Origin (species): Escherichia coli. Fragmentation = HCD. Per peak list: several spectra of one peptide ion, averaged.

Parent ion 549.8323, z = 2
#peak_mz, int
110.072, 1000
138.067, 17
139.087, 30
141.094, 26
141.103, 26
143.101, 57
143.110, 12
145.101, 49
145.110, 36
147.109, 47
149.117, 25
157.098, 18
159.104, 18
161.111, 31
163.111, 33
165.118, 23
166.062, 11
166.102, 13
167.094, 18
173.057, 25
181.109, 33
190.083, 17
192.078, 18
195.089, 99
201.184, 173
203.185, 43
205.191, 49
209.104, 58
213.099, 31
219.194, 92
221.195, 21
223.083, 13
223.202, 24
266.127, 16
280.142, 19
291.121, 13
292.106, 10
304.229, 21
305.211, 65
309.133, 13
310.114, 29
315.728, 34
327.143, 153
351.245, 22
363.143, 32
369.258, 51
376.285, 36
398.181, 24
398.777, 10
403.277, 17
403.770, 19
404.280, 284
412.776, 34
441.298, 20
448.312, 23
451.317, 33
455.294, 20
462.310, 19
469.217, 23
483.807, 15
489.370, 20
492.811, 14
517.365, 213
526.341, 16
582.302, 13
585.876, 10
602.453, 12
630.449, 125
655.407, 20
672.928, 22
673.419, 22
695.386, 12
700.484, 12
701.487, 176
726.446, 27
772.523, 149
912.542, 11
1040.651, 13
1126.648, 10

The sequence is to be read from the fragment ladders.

The precursor has m/z 549.8323 and charge 2+, which gives a neutral mass of 1097.650 Da.

y-ion ladder, read starting at the C-terminus, from H2O plus a proton (19.018):
y2 190.083: +171.065 = possibly G + N
y3 327.143: +137.060 = H
y4 398.181: +71.038 = A
y5 469.217: +71.036 = A
y6 582.302: +113.085 = L/I
y7 695.386: +113.084 = L/I
Last y ion to whole peptide (MH+): 403.27 = V with the terminal +304.21

For the b series, read from the N-terminus and start from a proton (1.007):
b1 404.280: +403.273 = V with the terminal +304.21
b2 517.365: +113.085 = L/I
b3 630.449: +113.084 = L/I
b4 701.487: +71.038 = A
b5 772.523: +71.036 = A
How far from the last b ion to MH+ minus water? 308.12 = a stretch that the mass alone does not identify

Putting the steps together: (itraq8)-VLLAAH{171.065}. This is not a full sequence. Leu and Ile weigh the same, so both are written L.

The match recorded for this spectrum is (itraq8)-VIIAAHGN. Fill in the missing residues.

The gap of 171.065 is GN, calculated 171.064.
Calculated mass 1097.650 Da; observed 1097.650 Da.

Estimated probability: 99%
Fragment assignments: 110.072 -> Imm-H; 167.094 -> internal HG-CO; 173.057 -> y2-NH3; 181.109 -> internal AH-CO; 190.083 -> y2; 195.089 -> internal HG; 209.104 -> internal AH; 266.127 -> internal AHG; 280.142 -> internal AAH; 305.211 -> whole tag; 309.133 -> y3-H2O; 310.114 -> y3-NH3; 327.143 -> y3; 376.285 -> a1; 398.181 -> y4; 404.280 -> b1; 455.294 -> b6++; 469.217 -> y5; 483.807 -> b7++; 489.370 -> a2; 517.365 -> b2; 582.302 -> y6; 602.453 -> a3; 630.449 -> b3; 695.386 -> y7; 701.487 -> b4; 772.523 -> b5